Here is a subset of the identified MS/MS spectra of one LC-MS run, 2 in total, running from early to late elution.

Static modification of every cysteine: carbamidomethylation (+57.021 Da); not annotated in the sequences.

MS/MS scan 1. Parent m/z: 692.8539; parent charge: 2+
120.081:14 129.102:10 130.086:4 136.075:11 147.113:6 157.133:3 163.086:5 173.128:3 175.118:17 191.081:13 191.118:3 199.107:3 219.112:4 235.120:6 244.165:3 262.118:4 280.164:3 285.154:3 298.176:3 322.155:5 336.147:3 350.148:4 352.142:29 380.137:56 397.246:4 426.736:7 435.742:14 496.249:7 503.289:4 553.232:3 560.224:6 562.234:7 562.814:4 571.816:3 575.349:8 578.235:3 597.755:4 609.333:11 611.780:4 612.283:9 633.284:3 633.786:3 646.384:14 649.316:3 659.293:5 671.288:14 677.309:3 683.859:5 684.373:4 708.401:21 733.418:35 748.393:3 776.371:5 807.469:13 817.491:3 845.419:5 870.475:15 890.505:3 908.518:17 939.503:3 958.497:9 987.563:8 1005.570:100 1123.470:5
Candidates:
  [-17.0265]-QMHPTVVISAYR (confident, 99%)
Modified residues: cyclisation to pyroglutamate on the N-terminus
Elemental formula: C62H97N17O17S
Matched intensity: 57%
Residues the ladder does not order: Q1-M2, S9-Y11
Peaks accounted for:
120.081 14 ?
129.102 10 ?
130.086 4 ?
136.075 11 immonium Y
147.113 6 ?
157.133 3 ?
163.086 5 ?
173.128 3 ?
175.118 17 y1
191.081 13 ?
191.118 3 ?
199.107 3 int(PT)
219.112 4 ?
235.120 6 int(HP)
244.165 3 ?
262.118 4 ?
280.164 3 int(PTV-H2O)
285.154 3 ?
298.176 3 int(PTV)
322.155 5 ?
336.147 3 ?
350.148 4 ?
352.142 29 a3
380.137 56 b3
397.246 4 int(PTVV)
426.736 7 ?
435.742 14 ?
496.249 7 y4
503.289 4 y9 2+
553.232 3 ?
560.224 6 b5-H2O
562.234 7 ?
562.814 4 y10-H2O 2+
571.816 3 y10 2+
575.349 8 ?
578.235 3 b5
597.755 4 ?
609.333 11 y5
611.780 4 ?
612.283 9 ?
633.284 3 ?
633.786 3 ?
646.384 14 ?
649.316 3 ?
659.293 5 b6-H2O
671.288 14 ?
677.309 3 b6
683.859 5 ?
684.373 4 ?
708.401 21 y6
733.418 35 ?
748.393 3 ?
776.371 5 b7
807.469 13 y7
817.491 3 ?
845.419 5 ?
870.475 15 ?
890.505 3 y8-H2O
908.518 17 y8
939.503 3 ?
958.497 9 ?
987.563 8 y9-H2O
1005.570 100 y9
1123.470 5 ?

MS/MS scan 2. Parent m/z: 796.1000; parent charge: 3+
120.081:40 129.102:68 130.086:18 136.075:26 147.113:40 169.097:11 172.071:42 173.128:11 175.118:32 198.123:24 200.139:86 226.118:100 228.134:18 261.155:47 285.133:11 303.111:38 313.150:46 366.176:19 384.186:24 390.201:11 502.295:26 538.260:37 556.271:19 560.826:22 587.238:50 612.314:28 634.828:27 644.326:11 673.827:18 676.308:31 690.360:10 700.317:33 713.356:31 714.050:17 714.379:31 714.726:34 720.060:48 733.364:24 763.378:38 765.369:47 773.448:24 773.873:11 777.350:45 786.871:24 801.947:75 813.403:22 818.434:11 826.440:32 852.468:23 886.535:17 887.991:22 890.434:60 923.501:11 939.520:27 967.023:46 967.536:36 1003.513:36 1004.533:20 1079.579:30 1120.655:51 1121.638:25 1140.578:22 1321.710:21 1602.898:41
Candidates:
  NLPQSAATPALSNPHLTAVLQNK selected as M+1 (fairly confident, 90%)
Modified residues: none
Elemental formula: C104H173N31O33
Matched intensity: 41%
Residues the ladder does not order: N1-L2, P3-Q4, P9-L11, S12-N13, P14-H15, T17-V19, L20-Q21
Peaks accounted for:
120.081 40 ?
129.102 68 y1-H2O
130.086 18 y1-NH3
136.075 26 ?
147.113 40 y1
169.097 11 ?
172.071 42 ?
173.128 11 ?
175.118 32 ?
198.123 24 ?
200.139 86 a2
226.118 100 ?
228.134 18 b2
261.155 47 y2
285.133 11 ?
303.111 38 ?
313.150 46 int(PQS)
366.176 19 ?
384.186 24 int(PQSA)
390.201 11 ?
502.295 26 y4
538.260 37 ?
556.271 19 int(PQSAAT)
560.826 22 y10 2+
587.238 50 ?
612.314 28 ?
634.828 27 ?
644.326 11 ?
673.827 18 ?
676.308 31 ?
690.360 10 ?
700.317 33 ?
713.356 31 ?
714.050 17 ?
714.379 31 ?
714.726 34 ?
720.060 48 y21 3+
733.364 24 ?
763.378 38 ?
765.369 47 ?
773.448 24 y7
773.873 11 ?
777.350 45 ?
786.871 24 ?
801.947 75 y15 2+
813.403 22 ?
818.434 11 ?
826.440 32 ?
852.468 23 y16 2+
886.535 17 y8
887.991 22 y17 2+
890.434 60 ?
923.501 11 y18 2+
939.520 27 ?
967.023 46 y19 2+
967.536 36 ?
1003.513 36 ?
1004.533 20 ?
1079.579 30 y21 2+
1120.655 51 y10
1121.638 25 ?
1140.578 22 ?
1321.710 21 y12
1602.898 41 y15

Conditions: The sample derives from Homo sapiens. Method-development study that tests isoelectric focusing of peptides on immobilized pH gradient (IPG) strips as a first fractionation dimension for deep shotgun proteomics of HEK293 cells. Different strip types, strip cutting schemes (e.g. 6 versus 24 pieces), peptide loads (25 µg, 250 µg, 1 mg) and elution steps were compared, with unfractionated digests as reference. Sample conditions: run type: fraction series; strain: HEK293; material: cells; dose: 1 mg peptide; fraction: 06. Method used for fragmentation: HCD.